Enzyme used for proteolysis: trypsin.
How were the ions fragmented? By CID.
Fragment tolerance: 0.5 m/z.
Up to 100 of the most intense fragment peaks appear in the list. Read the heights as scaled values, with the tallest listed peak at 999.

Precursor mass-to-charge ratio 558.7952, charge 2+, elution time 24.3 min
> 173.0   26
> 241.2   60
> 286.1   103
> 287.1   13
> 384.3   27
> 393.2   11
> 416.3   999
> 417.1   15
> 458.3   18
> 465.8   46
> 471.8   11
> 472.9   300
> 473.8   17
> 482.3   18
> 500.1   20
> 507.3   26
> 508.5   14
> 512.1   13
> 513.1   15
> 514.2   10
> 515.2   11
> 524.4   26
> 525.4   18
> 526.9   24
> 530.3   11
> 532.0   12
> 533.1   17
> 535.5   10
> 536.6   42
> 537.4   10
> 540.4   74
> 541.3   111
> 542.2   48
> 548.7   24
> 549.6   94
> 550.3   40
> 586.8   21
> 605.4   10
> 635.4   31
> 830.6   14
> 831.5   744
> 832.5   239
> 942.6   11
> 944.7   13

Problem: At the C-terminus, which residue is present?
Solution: The residue is arginine (R).

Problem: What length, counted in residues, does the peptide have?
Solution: Peptide length = 10 residues.

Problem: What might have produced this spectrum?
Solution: TAIPVQNAM(+15.99)R, confident, 99%

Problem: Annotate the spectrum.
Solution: b2 at 173.0; b3 at 286.1; y7++ at 416.3; y8++ at 472.9; y4 at 507.3; p-H2O++ at 549.6; y5 at 635.4; y7 at 831.5; y7 13C at 832.5

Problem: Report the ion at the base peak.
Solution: The ion at m/z 416.3 is y7++, corresponding to the last 7 residues (PVQNAMR), charge 2+.